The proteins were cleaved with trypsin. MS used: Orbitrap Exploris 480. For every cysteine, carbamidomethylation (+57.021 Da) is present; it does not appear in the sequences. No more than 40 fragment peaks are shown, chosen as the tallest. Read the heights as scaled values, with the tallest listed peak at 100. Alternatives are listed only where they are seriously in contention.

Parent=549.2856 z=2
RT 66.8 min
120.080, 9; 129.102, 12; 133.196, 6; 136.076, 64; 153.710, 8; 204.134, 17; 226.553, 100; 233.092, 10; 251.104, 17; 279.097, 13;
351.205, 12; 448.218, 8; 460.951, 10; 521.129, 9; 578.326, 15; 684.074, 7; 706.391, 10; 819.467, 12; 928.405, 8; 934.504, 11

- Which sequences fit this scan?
  YDIQLNFGK
Confidence: very strong, 99%

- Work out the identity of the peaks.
  Imm-F (120.080); y1-H2O (129.102); Imm-Y (136.076); y2 (204.134); a2 (251.104); b2 (279.097); y3 (351.205); y4-NH3 (448.218); y5 (578.326); y6 (706.391); y7 (819.467); y8 (934.504)

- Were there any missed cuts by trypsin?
  The peptide contains none.

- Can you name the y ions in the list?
  y2, y3, y5, y6, y7 and y8.

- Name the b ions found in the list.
  b2.